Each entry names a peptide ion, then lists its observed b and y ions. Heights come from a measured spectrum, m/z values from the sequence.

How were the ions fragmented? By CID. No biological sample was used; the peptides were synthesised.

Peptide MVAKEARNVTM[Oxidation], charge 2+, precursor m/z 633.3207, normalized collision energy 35
{836.39, 100} y(7);
{518.27, 95} y(9) 2+;
{707.35, 59} y(6);
{999.54, 44} b(9);
{1035.53, 39} y(9);
{550.80, 38} b(10) 2+;
{482.75, 30} y(8) 2+;
{559.29, 30} b(5);
{964.49, 23} y(8);
{267.10, 22} y(2);
{500.27, 19} b(9) 2+;
{231.12, 15} b(2);
{1100.59, 14} b(10);
{567.80, 13} y(10) 2+;
{302.15, 13} b(3);
{786.43, 11} b(7);
{900.47, 10} b(8);
{450.74, 10} b(8) 2+;
{430.25, 7} b(4);
{480.21, 3} y(4);
{1134.59, 2} y(10);
{366.17, 1} y(3);
{636.31, 1} y(5);
{418.70, 1} y(7) 2+;
{393.72, 1} b(7) 2+;
{354.18, 1} y(6) 2+

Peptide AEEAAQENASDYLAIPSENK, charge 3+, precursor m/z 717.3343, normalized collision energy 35
{574.28, 100} y(5);
{687.37, 39} y(6);
{758.40, 35} y(7);
{975.46, 20} y(18) 2+;
{1149.58, 18} y(10);
{575.29, 17} y(10) 2+;
{1001.42, 14} b(10);
{871.49, 12} y(8);
{600.26, 11} b(6);
{654.33, 10} y(12) 2+;
{875.42, 9} y(16) 2+;
{843.35, 9} b(8);
{775.87, 7} y(14) 2+;
{401.17, 7} b(4);
{472.20, 6} b(5);
{839.90, 6} y(15) 2+;
{729.30, 6} b(7);
{1034.55, 5} y(9);
{618.81, 5} y(11) 2+;
{910.94, 5} y(17) 2+;
{287.65, 4} y(5) 2+;
{1279.51, 4} b(12);
{330.13, 3} b(3);
{477.23, 3} y(4);
{914.39, 3} b(9);
{344.19, 3} y(6) 2+;
{517.78, 2} y(9) 2+;
{711.35, 2} y(13) 2+;
{1236.61, 2} y(11);
{436.25, 2} y(8) 2+;
{261.16, 2} y(2);
{1463.63, 2} b(14);
{1576.71, 2} b(15);
{1116.44, 1} b(11);
{379.71, 1} y(7) 2+;
{390.20, 1} y(3);
{1392.59, 1} b(13);
{1307.65, 1} y(12)

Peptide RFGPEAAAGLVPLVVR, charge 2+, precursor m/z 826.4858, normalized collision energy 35
{1069.58, 100} b(11);
{1065.68, 85} y(11);
{587.29, 44} b(5);
{1477.85, 43} b(15);
{583.39, 25} y(5);
{1495.86, 24} y(15);
{970.51, 23} b(10);
{1348.79, 22} y(14);
{994.64, 18} y(10);
{795.55, 18} y(7);
{852.57, 18} y(8);
{1279.72, 16} b(13);
{923.60, 15} y(9);
{800.40, 15} b(8);
{857.43, 12} b(9);
{682.46, 12} y(6);
{1378.78, 12} b(14);
{729.37, 10} b(7);
{1291.77, 9} y(13);
{689.90, 8} b(14) 2+;
{640.36, 8} b(13) 2+;
{535.29, 6} b(11) 2+;
{485.76, 6} b(10) 2+;
{739.43, 5} b(15) 2+;
{658.33, 5} b(6);
{748.44, 5} y(15) 2+;
{458.25, 4} b(4);
{486.34, 4} y(4);
{373.26, 4} y(3);
{674.90, 4} y(14) 2+;
{304.18, 4} b(2);
{1194.72, 3} y(12);
{1166.63, 3} b(12);
{361.20, 3} b(3);
{533.34, 2} y(11) 2+;
{646.39, 2} y(13) 2+;
{462.31, 2} y(9) 2+;
{400.71, 2} b(8) 2+;
{274.19, 1} y(2);
{429.22, 1} b(9) 2+

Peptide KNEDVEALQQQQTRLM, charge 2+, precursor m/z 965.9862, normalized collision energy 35
{1216.65, 100} y(10);
{1032.53, 99} y(8);
{1345.69, 74} y(11);
{904.47, 72} y(7);
{1145.61, 69} y(9);
{1444.76, 62} y(12);
{834.92, 62} b(14) 2+;
{891.46, 53} b(15) 2+;
{899.45, 44} b(8);
{776.41, 43} y(6);
{648.35, 29} y(5);
{1027.51, 25} b(9);
{487.21, 25} b(4);
{520.29, 23} y(4);
{715.33, 22} b(6);
{786.36, 19} b(7);
{1155.56, 17} b(10);
{1559.78, 17} y(13);
{1283.62, 16} b(11);
{1688.83, 15} y(14);
{1411.68, 14} b(12);
{586.28, 13} b(5);
{419.24, 10} y(3);
{1802.87, 10} y(15);
{1512.73, 7} b(13);
{372.19, 4} b(3);
{642.31, 3} b(11) 2+;
{514.26, 1} b(9) 2+;
{756.87, 1} b(13) 2+;
{706.34, 1} b(12) 2+;
{780.40, 1} y(13) 2+;
{573.31, 1} y(9) 2+;
{673.35, 1} y(11) 2+;
{450.23, 1} b(8) 2+;
{578.29, 1} b(10) 2+;
{1668.83, 1} b(14);
{1781.91, 1} b(15)

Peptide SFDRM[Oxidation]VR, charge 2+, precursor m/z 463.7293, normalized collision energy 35
{289.17, 100} y(4) 2+;
{752.34, 28} b(6);
{175.12, 25} y(1);
{506.24, 8} b(4);
{421.22, 7} y(3);
{235.11, 7} b(2);
{274.19, 5} y(2);
{653.27, 5} b(5);
{346.68, 5} y(5) 2+;
{420.21, 5} y(6) 2+;
{350.13, 4} b(3);
{376.67, 2} b(6) 2+;
{577.32, 2} y(4);
{327.14, 1} b(5) 2+;
{692.35, 1} y(5);
{839.42, 1} y(6)

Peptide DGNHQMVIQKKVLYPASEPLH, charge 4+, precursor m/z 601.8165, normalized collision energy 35
{827.94, 100} b(14) 2+;
{750.38, 61} y(7);
{750.40, 61} b(20) 3+;
{582.29, 60} y(5);
{375.69, 43} y(7) 2+;
{782.33, 31} b(7);
{366.21, 25} y(3);
{746.41, 23} b(13) 2+;
{653.33, 23} y(6);
{584.65, 21} b(15) 3+;
{712.70, 19} b(19) 3+;
{552.22, 17} b(5);
{552.30, 17} b(14) 3+;
{541.65, 14} y(14) 3+;
{576.28, 14} b(10) 2+;
{744.74, 13} y(19) 3+;
{683.26, 13} b(6);
{391.67, 12} b(7) 2+;
{895.41, 12} b(8);
{563.30, 11} y(10) 2+;
{689.87, 11} b(12) 2+;
{457.22, 11} y(8) 2+;
{691.40, 11} y(12) 2+;
{637.34, 10} b(17) 3+;
{448.21, 8} b(8) 2+;
{755.42, 8} y(13) 2+;
{811.97, 8} y(14) 2+;
{680.35, 8} b(18) 3+;
{495.26, 7} y(4);
{608.33, 7} b(16) 3+;
{512.24, 7} b(9) 2+;
{661.04, 6} y(17) 3+;
{911.99, 6} b(16) 2+;
{627.35, 6} y(11) 2+;
{640.33, 5} b(11) 2+;
{763.74, 5} y(20) 3+;
{1023.47, 5} b(9);
{269.16, 4} y(2);
{342.13, 4} b(6) 2+;
{913.44, 4} y(8);
{618.35, 4} y(16) 3+;
{427.22, 3} b(11) 3+;
{955.50, 3} b(17) 2+;
{424.16, 3} b(4);
{1020.02, 2} b(18) 2+;
{460.25, 2} b(12) 3+;
{327.17, 2} y(6) 2+;
{876.47, 2} b(15) 2+;
{861.50, 2} y(15) 2+;
{418.57, 2} y(11) 3+;
{384.53, 1} b(10) 3+;
{291.65, 1} y(5) 2+;
{1026.53, 1} y(9);
{461.27, 1} y(12) 3+;
{1151.56, 1} b(10);
{287.10, 1} b(3);
{276.61, 1} b(5) 2+;
{1059.58, 1} y(18) 2+;
{1068.55, 1} b(19) 2+;
{248.13, 1} y(4) 2+;
{173.06, 1} b(2);
{1125.59, 1} y(10);
{1381.78, 1} y(12);
{1253.69, 1} y(11);
{1116.60, 1} y(19) 2+;
{1378.73, 1} b(12);
{1279.66, 1} b(11)

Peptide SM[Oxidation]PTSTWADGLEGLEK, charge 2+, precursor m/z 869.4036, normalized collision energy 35
{752.37, 100} y(14) 2+;
{860.44, 29} y(8);
{1503.73, 29} y(14);
{931.47, 14} y(9);
{1117.55, 12} y(10);
{745.41, 10} y(7);
{993.40, 8} b(9);
{1305.63, 7} y(12);
{1218.60, 7} y(11);
{575.30, 4} y(5);
{446.26, 4} y(4);
{807.33, 3} b(7);
{1292.55, 2} b(12);
{1591.69, 2} b(15);
{1163.50, 2} b(11);
{433.18, 2} b(4);
{621.25, 2} b(6);
{825.89, 1} y(15) 2+;
{1462.65, 1} b(14);
{1406.68, 1} y(13);
{688.39, 1} y(6);
{520.21, 1} b(5);
{276.16, 1} y(2);
{389.24, 1} y(3);
{1349.57, 1} b(13);
{878.37, 1} b(8);
{559.28, 1} y(10) 2+;
{653.32, 1} y(12) 2+;
{466.24, 1} y(9) 2+;
{703.84, 1} y(13) 2+;
{332.13, 1} b(3);
{1050.42, 1} b(10)

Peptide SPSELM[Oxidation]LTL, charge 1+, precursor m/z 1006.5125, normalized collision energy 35
{774.37, 100} b(7);
{875.42, 92} b(8);
{661.29, 29} b(6);
{514.25, 15} b(5);
{822.43, 9} y(7);
{606.35, 9} y(5);
{493.27, 7} y(4);
{401.17, 3} b(4);
{919.48, 2} y(8);
{735.40, 2} y(6);
{346.23, 1} y(3)

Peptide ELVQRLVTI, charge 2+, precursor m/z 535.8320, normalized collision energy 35
{838.51, 100} b(7);
{233.15, 72} y(2);
{470.26, 56} b(4);
{470.28, 56} b(8) 2+;
{729.46, 15} y(6);
{739.45, 15} b(6);
{828.53, 12} y(7);
{601.40, 12} y(5);
{419.76, 8} b(7) 2+;
{414.77, 7} y(7) 2+;
{939.56, 7} b(8);
{243.13, 7} b(2);
{332.22, 6} y(3);
{626.36, 4} b(5);
{342.20, 4} b(3);
{370.23, 3} b(6) 2+;
{445.30, 2} y(4);
{365.23, 1} y(6) 2+;
{941.61, 1} y(8);
{313.68, 1} b(5) 2+;
{301.21, 1} y(5) 2+

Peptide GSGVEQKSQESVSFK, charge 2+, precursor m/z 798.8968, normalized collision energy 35
{911.45, 100} y(8);
{1039.54, 43} y(9);
{567.31, 34} y(5);
{1167.60, 31} y(10);
{726.87, 29} y(13) 2+;
{381.21, 28} y(3);
{1216.58, 24} b(12);
{1030.48, 23} b(10);
{1296.64, 21} y(11);
{686.35, 16} b(7);
{696.36, 15} y(6);
{824.41, 13} y(7);
{648.83, 11} y(11) 2+;
{773.38, 10} b(8);
{558.25, 9} b(6);
{901.44, 9} b(9);
{698.36, 9} y(12) 2+;
{1303.61, 9} b(13);
{1450.68, 8} b(14);
{770.39, 7} y(14) 2+;
{1117.51, 7} b(11);
{584.30, 6} y(10) 2+;
{480.28, 6} y(4);
{294.18, 6} y(2);
{430.19, 5} b(5);
{652.31, 4} b(13) 2+;
{301.15, 4} b(4);
{725.84, 3} b(14) 2+;
{559.26, 3} b(11) 2+;
{515.74, 2} b(10) 2+;
{456.23, 1} y(8) 2+;
{608.79, 1} b(12) 2+;
{520.27, 1} y(9) 2+;
{1452.73, 1} y(13);
{387.19, 1} b(8) 2+;
{451.22, 1} b(9) 2+;
{1395.71, 1} y(12)

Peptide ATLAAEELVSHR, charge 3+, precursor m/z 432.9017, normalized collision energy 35
{562.81, 100} y(10) 2+;
{173.09, 7} b(2);
{470.75, 7} y(8) 2+;
{613.33, 5} y(11) 2+;
{357.21, 2} b(4);
{399.21, 2} y(3);
{370.71, 1} y(6) 2+;
{312.18, 1} y(2);
{249.64, 1} y(4) 2+;
{286.18, 1} b(3);
{498.28, 1} y(4);
{428.25, 1} b(5);
{200.11, 1} y(3) 2+;
{306.18, 1} y(5) 2+;
{175.12, 1} y(1);
{561.79, 1} b(11) 2+;
{156.59, 1} y(2) 2+;
{799.42, 1} b(8);
{611.36, 1} y(5);
{686.34, 1} b(7);
{740.40, 1} y(6);
{898.49, 1} b(9);
{435.23, 1} y(7) 2+

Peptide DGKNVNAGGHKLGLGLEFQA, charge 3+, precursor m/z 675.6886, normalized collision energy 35
{904.48, 100} b(18) 2+;
{830.94, 96} b(17) 2+;
{766.42, 34} b(16) 2+;
{862.96, 30} y(17) 2+;
{663.86, 14} y(13) 2+;
{664.33, 14} y(6);
{607.31, 13} y(5);
{539.77, 12} b(11) 2+;
{756.36, 10} b(8);
{756.40, 10} y(15) 2+;
{968.51, 9} b(19) 2+;
{596.32, 9} b(12) 2+;
{709.88, 8} b(15) 2+;
{681.37, 8} b(14) 2+;
{365.18, 8} y(3);
{475.73, 7} b(10) 2+;
{624.83, 7} b(13) 2+;
{813.38, 7} b(9);
{628.30, 6} b(6);
{834.44, 6} y(8);
{635.35, 5} y(12) 2+;
{947.52, 5} y(9);
{514.26, 5} b(5);
{699.34, 5} b(7);
{699.38, 5} y(14) 2+;
{805.94, 4} y(16) 2+;
{218.11, 4} y(2);
{1075.61, 3} y(10);
{606.84, 3} y(11) 2+;
{415.19, 3} b(4);
{777.41, 3} y(7);
{950.44, 3} b(10);
{494.22, 2} y(4);
{538.31, 2} y(10) 2+;
{301.15, 2} b(3);
{350.17, 1} b(7) 2+;
{314.66, 1} b(6) 2+;
{1078.54, 1} b(11);
{407.20, 1} b(9) 2+;
{1191.62, 1} b(12);
{1361.73, 1} b(14);
{955.52, 1} y(19) 2+;
{378.69, 1} b(8) 2+;
{1248.64, 1} b(13);
{1212.67, 1} y(11);
{1326.72, 1} y(13);
{1269.69, 1} y(12);
{208.10, 1} b(4) 2+;
{1397.75, 1} y(14);
{1418.75, 1} b(15);
{1511.80, 1} y(15);
{1660.88, 1} b(17);
{1531.83, 1} b(16)

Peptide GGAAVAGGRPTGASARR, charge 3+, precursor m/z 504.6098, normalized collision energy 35
{578.82, 100} y(12) 2+;
{543.30, 75} y(11) 2+;
{628.35, 39} y(13) 2+;
{257.12, 19} b(4);
{663.87, 9} y(14) 2+;
{356.19, 9} b(5);
{186.09, 7} b(3);
{669.36, 7} b(16) 2+;
{514.79, 6} y(10) 2+;
{427.23, 6} b(6);
{175.12, 5} y(1);
{489.29, 3} y(4);
{408.23, 3} y(8) 2+;
{699.39, 2} y(15) 2+;
{484.25, 2} b(7);
{815.45, 2} y(8);
{697.37, 1} b(9);
{617.35, 1} y(6);
{541.27, 1} b(8);
{591.30, 1} b(15) 2+;
{512.27, 1} b(13) 2+;
{448.24, 1} b(11) 2+;
{402.26, 1} y(3);
{309.18, 1} y(6) 2+;
{560.33, 1} y(5);
{245.15, 1} y(4) 2+;
{280.67, 1} y(5) 2+;
{718.40, 1} y(7);
{331.22, 1} y(2);
{397.72, 1} b(10) 2+;
{349.19, 1} b(9) 2+;
{476.75, 1} b(12) 2+;
{895.47, 1} b(11);
{727.90, 1} y(16) 2+;
{359.70, 1} y(7) 2+;
{1023.53, 1} b(13);
{952.50, 1} b(12);
{1110.57, 1} b(14);
{1181.60, 1} b(15);
{166.11, 1} y(2) 2+;
{971.55, 1} y(9)

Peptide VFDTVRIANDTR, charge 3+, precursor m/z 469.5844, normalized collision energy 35
{580.80, 100} y(10) 2+;
{654.34, 20} y(11) 2+;
{247.14, 10} b(2);
{276.17, 8} y(2);
{523.29, 8} y(9) 2+;
{566.29, 4} b(10) 2+;
{463.22, 4} b(4);
{505.24, 3} y(4);
{451.76, 3} b(8) 2+;
{359.70, 2} b(6) 2+;
{362.17, 2} b(3);
{423.23, 2} y(7) 2+;
{416.24, 1} b(7) 2+;
{562.29, 1} b(5);
{576.27, 1} y(5);
{391.19, 1} y(3);
{508.78, 1} b(9) 2+;
{689.36, 1} y(6);
{718.39, 1} b(6);
{288.64, 1} y(5) 2+;
{616.82, 1} b(11) 2+;
{175.12, 1} y(1);
{902.51, 1} b(8);
{253.12, 1} y(4) 2+;
{1016.55, 1} b(9);
{472.77, 1} y(8) 2+;
{831.47, 1} b(7)